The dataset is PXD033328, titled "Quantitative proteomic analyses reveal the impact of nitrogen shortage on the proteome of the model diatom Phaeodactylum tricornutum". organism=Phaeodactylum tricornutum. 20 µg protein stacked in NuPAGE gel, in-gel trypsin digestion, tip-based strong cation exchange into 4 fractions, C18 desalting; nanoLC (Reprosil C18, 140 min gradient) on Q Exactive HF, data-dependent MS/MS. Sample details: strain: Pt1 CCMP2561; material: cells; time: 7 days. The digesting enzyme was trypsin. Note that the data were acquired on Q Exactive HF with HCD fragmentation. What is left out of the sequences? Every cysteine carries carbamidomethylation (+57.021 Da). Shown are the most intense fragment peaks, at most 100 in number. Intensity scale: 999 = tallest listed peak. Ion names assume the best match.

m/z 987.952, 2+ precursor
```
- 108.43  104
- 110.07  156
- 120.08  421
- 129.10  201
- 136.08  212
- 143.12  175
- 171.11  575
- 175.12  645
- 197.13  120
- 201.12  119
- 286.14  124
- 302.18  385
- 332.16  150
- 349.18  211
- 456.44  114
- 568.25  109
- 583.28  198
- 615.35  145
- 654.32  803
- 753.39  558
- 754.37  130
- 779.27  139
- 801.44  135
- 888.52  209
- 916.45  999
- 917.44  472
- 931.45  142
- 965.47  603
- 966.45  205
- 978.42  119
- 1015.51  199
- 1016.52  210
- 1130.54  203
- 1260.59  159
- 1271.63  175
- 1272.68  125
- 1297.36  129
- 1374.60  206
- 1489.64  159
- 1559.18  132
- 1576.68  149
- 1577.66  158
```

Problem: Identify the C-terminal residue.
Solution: R, arginine.

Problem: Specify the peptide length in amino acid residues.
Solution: It has 18 residues.

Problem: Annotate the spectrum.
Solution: 175.12 [y1 +R] | 349.18 [y3 +SS] | 583.28 [y5 +SF] | 654.32 [y6 +A] | 753.39 [y7 +V] | 916.45 [y8 +Y] | 1015.51 [y9 +V] | 1130.54 [y10 +D] | 1374.60 [y12 +DE] | 1489.64 [y13 +D] | 1576.68 [y14 +S] | 171.11 [b2 +LG] | 332.16 [y3-NH3] | 143.12 [a2] | 286.14 [internal GLD] | 120.08 [imm F] | 136.08 [imm Y]

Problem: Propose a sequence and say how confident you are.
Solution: LGLDSDDEDVYVASFSSR [near certain, 99%]

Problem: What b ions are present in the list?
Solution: b2.

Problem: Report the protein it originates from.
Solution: glutamate synthase (ferredoxin) (PHATRDRAFT_56605, B7FPU3), residues 254 to 271.

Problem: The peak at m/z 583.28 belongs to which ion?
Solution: The peak at m/z 583.28 is assigned to y5, which represents the last 5 residues (SFSSR), charge 1+.

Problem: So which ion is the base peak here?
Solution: The annotation at m/z 916.45 is y8, which stands for the last 8 residues (YVASFSSR), charge 1+.